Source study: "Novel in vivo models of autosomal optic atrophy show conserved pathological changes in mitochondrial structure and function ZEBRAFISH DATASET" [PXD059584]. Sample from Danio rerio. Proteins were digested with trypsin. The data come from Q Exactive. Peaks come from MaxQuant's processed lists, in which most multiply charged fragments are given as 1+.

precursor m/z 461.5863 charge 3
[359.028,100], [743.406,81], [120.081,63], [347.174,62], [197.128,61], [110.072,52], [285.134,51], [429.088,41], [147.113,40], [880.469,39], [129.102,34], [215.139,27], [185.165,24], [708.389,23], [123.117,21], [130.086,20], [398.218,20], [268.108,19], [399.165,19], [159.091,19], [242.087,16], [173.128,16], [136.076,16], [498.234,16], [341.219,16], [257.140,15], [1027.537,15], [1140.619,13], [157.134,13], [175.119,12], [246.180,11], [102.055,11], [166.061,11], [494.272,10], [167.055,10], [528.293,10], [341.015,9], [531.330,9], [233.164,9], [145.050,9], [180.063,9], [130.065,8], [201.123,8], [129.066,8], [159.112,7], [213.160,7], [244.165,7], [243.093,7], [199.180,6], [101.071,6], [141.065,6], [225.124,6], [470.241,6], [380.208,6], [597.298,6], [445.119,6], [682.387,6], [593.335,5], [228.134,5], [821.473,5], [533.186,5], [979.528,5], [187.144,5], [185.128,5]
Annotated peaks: y6 at 743.41, Imm-F at 120.08, Imm-H at 110.07, y1 at 147.11, y7 at 880.47, y1-H2O at 129.10, a2 at 215.14, y1-NH3 at 130.09, int. LFH at 398.22, int. PDW at 399.17, Imm-W at 159.09, y3++ at 173.13, int. PDWV at 498.23, y8 at 1027.54, y9 at 1140.62, y2 at 246.18, a1 at 102.06, y4 at 531.33, b2-H2O at 225.12
Plausible peptides: {"ELLFHPDWVVK": "99%"}
Modifications: none | Mass error: -1.7 ppm | Cleavages seen: 8 of 10 | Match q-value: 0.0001 | Source protein: Transportin 2 (Importin 3, Karyopherin beta 2b) (tnpo2a, Q68EK8) | Protein's organism: Danio rerio | Precursor neutral mass: 1381.737 Da | Residues the ladder does not order: E1-L2, P6-D7